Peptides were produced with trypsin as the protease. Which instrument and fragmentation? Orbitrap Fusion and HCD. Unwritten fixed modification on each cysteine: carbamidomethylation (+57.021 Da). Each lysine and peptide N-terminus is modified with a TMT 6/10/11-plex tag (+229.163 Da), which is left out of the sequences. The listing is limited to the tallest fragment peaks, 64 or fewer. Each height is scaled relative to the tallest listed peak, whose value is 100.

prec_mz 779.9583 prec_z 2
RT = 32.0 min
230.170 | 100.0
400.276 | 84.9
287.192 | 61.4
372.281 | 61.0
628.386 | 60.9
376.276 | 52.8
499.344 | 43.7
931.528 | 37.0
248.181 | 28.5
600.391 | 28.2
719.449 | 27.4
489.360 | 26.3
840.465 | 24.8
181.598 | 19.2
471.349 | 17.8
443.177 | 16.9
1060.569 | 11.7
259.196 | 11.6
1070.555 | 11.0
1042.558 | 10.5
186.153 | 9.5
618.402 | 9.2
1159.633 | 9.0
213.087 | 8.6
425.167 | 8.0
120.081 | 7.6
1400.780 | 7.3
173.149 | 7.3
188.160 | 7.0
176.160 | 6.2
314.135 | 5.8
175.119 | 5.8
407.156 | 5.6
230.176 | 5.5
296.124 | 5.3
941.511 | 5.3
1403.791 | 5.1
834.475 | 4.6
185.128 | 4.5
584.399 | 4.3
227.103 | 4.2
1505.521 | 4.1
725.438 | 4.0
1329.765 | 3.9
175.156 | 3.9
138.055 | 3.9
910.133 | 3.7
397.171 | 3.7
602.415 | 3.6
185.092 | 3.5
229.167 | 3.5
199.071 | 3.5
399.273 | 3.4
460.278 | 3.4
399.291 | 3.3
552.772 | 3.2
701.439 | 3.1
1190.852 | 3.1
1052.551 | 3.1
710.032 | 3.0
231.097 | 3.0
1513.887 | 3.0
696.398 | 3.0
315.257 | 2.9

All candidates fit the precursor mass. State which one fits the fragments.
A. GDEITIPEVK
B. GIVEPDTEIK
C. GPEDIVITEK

B = GIVEPDTEIK.

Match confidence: 0.99
Peaks accounted for: 376.276 = y1, 489.360 = y2, 618.402 = y3, 719.449 = y4, 834.475 = y5, 931.528 = y6, 1060.569 = y7, 1159.633 = y8, 287.192 = b1, 400.276 = b2, 499.344 = b3, 628.386 = b4, 725.438 = b5, 840.465 = b6, 941.511 = b7, 1070.555 = b8, 600.391 = y3-H2O, 701.439 = y4-H2O, 1042.558 = y7-H2O, 1052.551 = b8-H2O, 259.196 = a1, 372.281 = a2, 471.349 = a3, 185.092 = internal PD-CO, 213.087 = internal PD, 227.103 = internal EP, 231.097 = internal TE, 296.124 = internal PDT-H2O, 314.135 = internal PDT, 443.177 = internal EPDT, 230.170 = intact tag